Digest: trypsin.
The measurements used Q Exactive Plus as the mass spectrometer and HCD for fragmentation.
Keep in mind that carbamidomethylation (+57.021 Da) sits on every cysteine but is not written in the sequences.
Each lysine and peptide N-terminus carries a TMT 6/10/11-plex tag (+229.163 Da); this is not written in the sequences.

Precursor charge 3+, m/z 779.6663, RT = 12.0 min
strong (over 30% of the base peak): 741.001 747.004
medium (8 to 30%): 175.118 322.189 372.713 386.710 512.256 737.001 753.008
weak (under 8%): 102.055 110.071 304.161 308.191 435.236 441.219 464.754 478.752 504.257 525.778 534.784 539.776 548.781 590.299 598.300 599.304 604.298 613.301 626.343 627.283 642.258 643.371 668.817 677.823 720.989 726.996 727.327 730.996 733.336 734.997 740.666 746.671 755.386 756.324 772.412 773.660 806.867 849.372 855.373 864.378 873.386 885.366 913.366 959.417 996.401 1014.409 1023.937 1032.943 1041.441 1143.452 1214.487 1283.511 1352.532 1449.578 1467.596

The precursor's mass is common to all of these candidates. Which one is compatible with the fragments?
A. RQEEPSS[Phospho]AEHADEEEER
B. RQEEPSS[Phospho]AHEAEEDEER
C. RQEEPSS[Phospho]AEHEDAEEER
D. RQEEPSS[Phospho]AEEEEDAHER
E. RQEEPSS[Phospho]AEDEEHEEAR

D, that is, RQEEPSS[Phospho]AEEEEDAHER. For the b and y ions, the match counts are 11 for A, 10 for B, 11 for C, 17 for D and 10 for E.

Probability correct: 0.99
Identified fragments: 747.004 parent-H3PO4+++ | 386.710 b4++ | 512.256 y4 | 175.118 y1 | 322.189 b3++ | 864.378 b13-H3PO4++ | 548.781 b8-H3PO4++ | 1014.409 y8 | 885.366 y7 | 435.236 b5++ | 613.301 b9-H3PO4++ | 1214.487 y10 | 772.412 b4 | 755.386 b4-NH3 | 756.324 y6 | 627.283 y5 | 1143.452 y9 | 110.071 Imm-H | 677.823 b10-H3PO4++ | 478.752 b6++ | 1032.943 b16-H3PO4++ | 441.219 y3 | 1283.511 y11-H3PO4 | 1467.596 y13-H3PO4 | 642.258 y11-H3PO4++ | 304.161 y2 | 773.660 parent-H2O+++ | 806.867 b12-H3PO4++ | 102.055 Imm-E | 643.371 b3 | 996.401 y8-H2O | 626.343 b3-NH3 | 913.366 b13++